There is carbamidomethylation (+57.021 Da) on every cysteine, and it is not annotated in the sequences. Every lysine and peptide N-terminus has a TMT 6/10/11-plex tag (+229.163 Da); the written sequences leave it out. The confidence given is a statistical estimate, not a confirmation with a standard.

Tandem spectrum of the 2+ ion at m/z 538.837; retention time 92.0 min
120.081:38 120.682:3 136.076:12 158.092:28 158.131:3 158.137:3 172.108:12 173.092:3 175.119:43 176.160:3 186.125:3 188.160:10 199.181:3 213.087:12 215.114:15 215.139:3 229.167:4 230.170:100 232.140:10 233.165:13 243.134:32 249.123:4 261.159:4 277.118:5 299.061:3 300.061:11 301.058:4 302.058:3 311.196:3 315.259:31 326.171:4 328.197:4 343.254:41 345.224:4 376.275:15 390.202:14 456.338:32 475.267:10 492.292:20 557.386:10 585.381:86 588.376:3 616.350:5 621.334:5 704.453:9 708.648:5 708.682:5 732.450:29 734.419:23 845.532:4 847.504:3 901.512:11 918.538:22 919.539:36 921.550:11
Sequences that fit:
1) ILEFLGR [0.90]
2) LLEFIGR [0.10]
Mass alone cannot separate the I and L versions.
Molecular formula: C48[13C]4H86N11[15N]O12
Calculated monoisotopic mass: 1075.6593 Da
Bond coverage: 6 of 6
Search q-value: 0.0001
Neutral mass: 1075.659 Da
Peak labels (best match): 175.119 is y1, 232.140 is y2, 345.224 is y3, 492.292 is y4, 621.334 is y5, 734.419 is y6, 343.254 is b1, 456.338 is b2, 585.381 is b3, 732.450 is b4, 845.532 is b5, 158.092 is y1-NH3, 215.114 is y2-NH3, 328.197 is y3-NH3, 475.267 is y4-NH3, 315.259 is a1, 557.386 is a3, 704.453 is a4, 215.139 is internal-LE-CO, 233.165 is internal-FL-CO, 243.134 is internal-LE, 249.123 is internal-EF-CO, 261.159 is internal-FL, 277.118 is internal-EF, 390.202 is internal-LEF, 120.081 is imm F, 230.170 is whole tag

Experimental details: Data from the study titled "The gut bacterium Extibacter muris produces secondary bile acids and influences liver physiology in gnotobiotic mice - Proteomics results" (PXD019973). The sample was taken from Mus musculus. Sample details: material: liver. The proteins had been digested by trypsin. The data come from Q Exactive HF.